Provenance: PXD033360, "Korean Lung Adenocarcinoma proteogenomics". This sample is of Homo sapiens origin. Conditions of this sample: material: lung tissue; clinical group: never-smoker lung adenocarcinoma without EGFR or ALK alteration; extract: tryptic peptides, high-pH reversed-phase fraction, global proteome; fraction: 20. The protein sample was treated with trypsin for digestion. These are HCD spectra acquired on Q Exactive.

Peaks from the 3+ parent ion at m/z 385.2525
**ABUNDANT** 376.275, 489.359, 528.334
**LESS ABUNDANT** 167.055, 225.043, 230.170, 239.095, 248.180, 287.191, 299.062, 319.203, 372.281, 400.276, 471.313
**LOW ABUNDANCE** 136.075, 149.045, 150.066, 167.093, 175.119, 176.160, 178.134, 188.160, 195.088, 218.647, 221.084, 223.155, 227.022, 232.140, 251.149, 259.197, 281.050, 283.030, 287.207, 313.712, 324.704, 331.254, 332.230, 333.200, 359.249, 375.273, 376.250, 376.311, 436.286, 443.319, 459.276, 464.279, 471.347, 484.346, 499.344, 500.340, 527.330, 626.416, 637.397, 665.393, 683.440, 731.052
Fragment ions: y(1)+ 376.28, y(2)+ 489.36, y(3)+ 626.42, y(3)++ 313.71, y(4)+ 683.44, b(1)+ 287.19, b(2)+ 400.28, b(3)+ 471.31, b(4)+ 528.33, b(5)+ 665.39, b(5)++ 333.20, y(1)-NH3+ 359.25, y(2)-H2O+ 471.35, a(1)+ 259.20, a(2)+ 372.28, a(3)+ 443.32, a(4)+ 500.34, a(5)+ 637.40, internal-GH-CO 167.09, internal-GH 195.09, internal-HL-CO 223.16, internal-HL 251.15, intact tag 230.17
Proposed sequence: (tmt)-GLAGHLK(tmt)
P(correct): 0.99
Intensity explained: 77%; Backbone bonds with an ion: 6 of 6; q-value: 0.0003; Protein's organism: Homo sapiens; Measured neutral mass: 1152.736 Da; Residues whose order the peaks leave open: none